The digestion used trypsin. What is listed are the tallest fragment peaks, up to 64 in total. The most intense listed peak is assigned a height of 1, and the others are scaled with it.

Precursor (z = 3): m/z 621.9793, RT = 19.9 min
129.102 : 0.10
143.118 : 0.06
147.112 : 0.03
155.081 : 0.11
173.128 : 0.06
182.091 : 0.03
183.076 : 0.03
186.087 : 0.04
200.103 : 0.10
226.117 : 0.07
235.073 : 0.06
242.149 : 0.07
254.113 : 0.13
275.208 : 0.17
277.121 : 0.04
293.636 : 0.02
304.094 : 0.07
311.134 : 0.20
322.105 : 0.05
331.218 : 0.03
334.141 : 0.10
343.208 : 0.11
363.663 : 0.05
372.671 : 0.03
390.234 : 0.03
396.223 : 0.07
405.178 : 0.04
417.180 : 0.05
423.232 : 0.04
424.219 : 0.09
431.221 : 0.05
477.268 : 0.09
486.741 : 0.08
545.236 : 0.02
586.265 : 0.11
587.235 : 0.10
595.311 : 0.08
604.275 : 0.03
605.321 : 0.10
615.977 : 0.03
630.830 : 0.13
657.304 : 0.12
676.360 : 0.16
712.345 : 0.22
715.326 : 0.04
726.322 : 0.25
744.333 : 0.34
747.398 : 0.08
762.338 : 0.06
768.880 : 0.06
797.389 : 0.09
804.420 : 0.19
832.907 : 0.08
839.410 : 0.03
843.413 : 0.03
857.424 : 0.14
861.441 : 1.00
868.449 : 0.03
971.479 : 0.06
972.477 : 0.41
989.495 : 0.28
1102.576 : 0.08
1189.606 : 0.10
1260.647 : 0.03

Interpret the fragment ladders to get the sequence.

The precursor has m/z 621.9793 and charge 3+, which gives a neutral mass of 1862.916 Da.

For the y series, read from the C-terminus and start from water plus a proton (19.018):
y1 147.112: +128.094 = K
y2 275.208: +128.096 = K
y3 390.234: +115.026 = D
y4 477.268: +87.034 = S
y5 605.321: +128.053 = Q
y6 676.360: +71.039 = A
y7 747.398: +71.038 = A
y8 804.420: +57.022 = G
y9 861.441: +57.021 = G
y10 989.495: +128.054 = Q
y11 1102.576: +113.081 = L/I
y12 1189.606: +87.030 = S
y13 1260.647: +71.041 = A
Gap from the last y ion to MH+: 603.28 = a gap that this step does not resolve

The b ions, taken from the N-terminus, build up from a proton (1.007):
b2 200.103: +199.096 = a gap, perhaps A + Q
b(n) 604.275: +404.172 = a gap that this step does not resolve
b(n) 762.338: +158.063 = a gap, perhaps A + S, or G + T

From these steps alone: <gap 199.096><gap 404.172>ASLQGGAAQSDKK. L is written for L/I.

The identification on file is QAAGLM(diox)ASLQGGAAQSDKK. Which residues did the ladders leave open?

- QA: calculated 199.096, observed 199.096
- AGLM(diox): calculated 404.173, observed 404.172
Peptide mass: 1862.916 Da (calculated).

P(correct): 0.90
Interpreted peaks: y1 = 147.112 | y2 = 275.208 | y3 = 390.234 | y4 = 477.268 | y5 = 605.321 | y6 = 676.360 | y7 = 747.398 | y8 = 804.420 | y9 = 861.441 | y9(2+) = 431.221 | y10 = 989.495 | y11 = 1102.576 | y12 = 1189.606 | y12(2+) = 595.311 | y13 = 1260.647 | y13(2+) = 630.830 | y14(2+) = 712.345 | y15(2+) = 768.880 | y16(2+) = 797.389 | y17(2+) = 832.907 | b2 = 200.103 | b6 = 604.275 | b8 = 762.338 | y1-H2O = 129.102 | y10-H2O = 971.479 | y10-NH3 = 972.477 | y10-NH3(2+) = 486.741 | b2-H2O = 182.091 | b2-NH3 = 183.076 | b3-NH3 = 254.113 | b4-NH3 = 311.134 | b5-H2O = 423.232 | b5-NH3 = 424.219 | b6-H2O = 586.265 | b7-H2O = 657.304 | b8-H2O = 744.333 | b9-H2O = 857.424 | precursor-H2O(3+) = 615.977 | int. QG = 186.087 | int. M(diox)A = 235.073 | int. LQ = 242.149 | int. LM(diox) = 277.121 | int. M(diox)AS-H2O = 304.094 | int. M(diox)AS = 322.105 | int. GLM(diox) = 334.141 | int. AGLM(diox) = 405.178